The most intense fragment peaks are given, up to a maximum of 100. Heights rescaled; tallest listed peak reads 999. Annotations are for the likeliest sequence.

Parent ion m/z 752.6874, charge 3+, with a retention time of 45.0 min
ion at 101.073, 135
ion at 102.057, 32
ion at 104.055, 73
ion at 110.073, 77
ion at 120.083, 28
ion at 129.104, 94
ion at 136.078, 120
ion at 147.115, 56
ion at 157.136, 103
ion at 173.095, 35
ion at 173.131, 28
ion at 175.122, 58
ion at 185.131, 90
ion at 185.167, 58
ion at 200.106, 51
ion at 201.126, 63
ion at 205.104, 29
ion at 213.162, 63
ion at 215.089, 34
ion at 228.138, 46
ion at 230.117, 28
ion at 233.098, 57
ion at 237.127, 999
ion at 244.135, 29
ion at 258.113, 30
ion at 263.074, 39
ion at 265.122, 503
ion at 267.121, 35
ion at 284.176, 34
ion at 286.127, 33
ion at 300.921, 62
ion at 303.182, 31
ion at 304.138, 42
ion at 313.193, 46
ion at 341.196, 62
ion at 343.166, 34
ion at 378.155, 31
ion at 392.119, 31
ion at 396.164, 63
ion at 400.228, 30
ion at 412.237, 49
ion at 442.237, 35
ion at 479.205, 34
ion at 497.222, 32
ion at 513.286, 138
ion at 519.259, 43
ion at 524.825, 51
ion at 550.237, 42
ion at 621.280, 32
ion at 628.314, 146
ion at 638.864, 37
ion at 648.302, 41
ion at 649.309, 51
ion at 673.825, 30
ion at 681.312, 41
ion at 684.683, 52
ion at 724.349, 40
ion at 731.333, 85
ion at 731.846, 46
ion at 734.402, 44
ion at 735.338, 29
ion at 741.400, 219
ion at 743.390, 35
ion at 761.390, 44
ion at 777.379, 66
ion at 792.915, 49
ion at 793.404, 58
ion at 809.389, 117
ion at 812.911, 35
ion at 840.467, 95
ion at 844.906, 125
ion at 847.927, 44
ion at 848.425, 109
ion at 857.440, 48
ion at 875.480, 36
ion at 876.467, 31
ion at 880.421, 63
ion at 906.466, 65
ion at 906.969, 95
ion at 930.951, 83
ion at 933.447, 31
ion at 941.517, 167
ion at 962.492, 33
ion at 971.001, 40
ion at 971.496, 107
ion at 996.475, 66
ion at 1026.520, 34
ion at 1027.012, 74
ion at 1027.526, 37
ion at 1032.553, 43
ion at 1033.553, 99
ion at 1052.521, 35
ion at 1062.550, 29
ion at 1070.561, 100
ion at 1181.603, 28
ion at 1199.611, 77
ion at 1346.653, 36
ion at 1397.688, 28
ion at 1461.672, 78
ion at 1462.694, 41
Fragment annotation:
| m/z | ion |
|---|---|
| 147.12 | y1 |
| 284.18 | y2 |
| 341.20 | y3 |
| 412.24 | y4 |
| 513.29 | y5 |
| 628.31 | y6 |
| 741.40 | y7 |
| 840.47 | y8 |
| 941.52 | y9 |
| 1070.56 | y10 |
| 1199.61 | y11 |
| 1346.65 | y12 |
| 673.83 | y12^2 |
| 1461.67 | y13 |
| 731.33 | y13^2 |
| 809.39 | y15^2 |
| 844.91 | y16^2 |
| 880.42 | y17^2 |
| 930.95 | y18^2 |
| 996.48 | y19^2 |
| 265.12 | b2 |
| 396.16 | b3 |
| 129.10 | y1-18 |
| 1181.60 | y11-18 |
| 812.91 | y16-64^2 |
| 848.43 | y17-64^2 |
| 378.16 | b3-18 |
| 479.21 | b4-18 |
| 550.24 | b5-18 |
| 621.28 | b6-18 |
| 777.38 | b8-18 |
| 237.13 | a2 |
| 173.10 | TA internal |
| 173.13 | TV-28 internal |
| 185.17 | VL-28 internal |
| 200.11 | AAG internal |
| 201.13 | TV internal |
| 205.10 | MT-28 internal |
| 213.16 | VL internal |
| 215.09 | MT-18 internal |
| 228.14 | AGV internal |
| 230.12 | TAG internal |
| 233.10 | MT internal |
| 244.14 | TAA internal |
| 263.07 | DM(ox) internal |
| 286.13 | MTA-18 internal |
| 304.14 | MTA internal |
| 343.17 | AGVD internal |
| 392.12 | DM(ox)E internal |
| 102.06 | immonium E |
| 104.06 | immonium M |
| 110.07 | immonium H |
| 136.08 | immonium Y |
Suggested sequence: TYMTAAGVDM(ox)EETVLDTAGHK
Confidence in the match: 0.99
Mods: oxidation on M10
Calculated mass: 2255.0086 Da
Precursor mass error: +14.1 ppm
Share of listed intensity explained: 68%
Bonds covered: 18 of 20
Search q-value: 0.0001
Protein: 5-dehydro-2-deoxygluconokinase (iolC, A0A1D2KH85)
Precursor neutral mass: 2255.040 Da
Residues whose order the peaks leave open: T1-Y2, G7-V8

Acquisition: The sample: material: bacterial cells; medium: meat simulation medium; time: exponential growth phase. Digestion protease: trypsin. The spectra come from Q Exactive HF-X, and fragmentation was by HCD.